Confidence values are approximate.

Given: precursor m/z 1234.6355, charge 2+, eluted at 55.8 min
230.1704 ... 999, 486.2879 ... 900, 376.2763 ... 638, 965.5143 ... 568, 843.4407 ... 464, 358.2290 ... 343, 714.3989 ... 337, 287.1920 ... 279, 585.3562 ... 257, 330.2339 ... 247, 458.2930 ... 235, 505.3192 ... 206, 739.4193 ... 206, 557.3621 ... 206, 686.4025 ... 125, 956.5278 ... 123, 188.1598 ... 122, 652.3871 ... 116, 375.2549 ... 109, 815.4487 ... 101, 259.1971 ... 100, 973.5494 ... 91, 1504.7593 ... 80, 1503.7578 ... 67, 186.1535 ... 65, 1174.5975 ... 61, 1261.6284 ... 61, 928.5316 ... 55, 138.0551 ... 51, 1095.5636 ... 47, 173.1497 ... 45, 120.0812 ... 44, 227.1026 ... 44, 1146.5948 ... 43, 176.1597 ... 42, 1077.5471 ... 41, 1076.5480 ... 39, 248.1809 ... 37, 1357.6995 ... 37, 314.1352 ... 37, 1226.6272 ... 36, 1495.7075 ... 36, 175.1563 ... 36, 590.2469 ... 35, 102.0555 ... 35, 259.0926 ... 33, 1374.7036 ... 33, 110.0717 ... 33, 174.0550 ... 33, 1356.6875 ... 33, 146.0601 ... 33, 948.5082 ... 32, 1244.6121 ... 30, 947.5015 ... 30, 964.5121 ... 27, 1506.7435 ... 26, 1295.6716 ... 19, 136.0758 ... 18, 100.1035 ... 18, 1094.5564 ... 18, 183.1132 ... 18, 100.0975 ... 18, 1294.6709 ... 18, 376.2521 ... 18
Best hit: (tmt)-GAQVEEIW(diox)SLEPESFEK(tmt)
Estimated probability: 90%
Other possibilities: n/a
PTMs: a TMT 6/10/11-plex tag on the N-terminus, dioxidation on W8 and a TMT 6/10/11-plex tag on K17
Formula: C105[13C]8H172N22[15N]2O37
Monoisotopic mass: 2467.2524 Da
Bond coverage: 15 of 16
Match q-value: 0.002
Protein's organism: Mus musculus
Neutral mass: 2467.256 Da
What each peak is:
Imm-E	102.0555
Imm-F	120.0812
internal EP	227.1026
intact tag	230.1704
internal EE	259.0926
a1	259.1971
b1	287.1920
internal PES	314.1352
a2	330.2339
b2	358.2290
y1	376.2763
a3	458.2930
b3	486.2879
y2	505.3192
a4	557.3621
b4	585.3562
internal EEIW(diox)	590.2469
y3	652.3871
a5	686.4025
b5	714.3989
y4	739.4193
a6	815.4487
b6	843.4407
a7	928.5316
y6-H2O	947.5015
y6-H2O isotope	948.5082
b7	956.5278
y6	965.5143
y7-H2O	1076.5480
y7-H2O isotope	1077.5471
y7	1094.5564
a8	1146.5948
b8	1174.5975
b9	1261.6284
y9	1294.6709
y9 isotope	1295.6716
b10	1374.7036
y10-NH3	1495.7075
b11	1503.7578
b11 isotope	1504.7593

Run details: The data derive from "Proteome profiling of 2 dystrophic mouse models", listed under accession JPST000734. The specimen is from Mus musculus. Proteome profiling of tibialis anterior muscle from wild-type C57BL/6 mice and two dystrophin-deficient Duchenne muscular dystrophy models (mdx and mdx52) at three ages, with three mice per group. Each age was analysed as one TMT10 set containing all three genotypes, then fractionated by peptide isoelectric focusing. Digestion was done with trypsin. For these measurements the instrument was Q Exactive and fragmentation was done by HCD.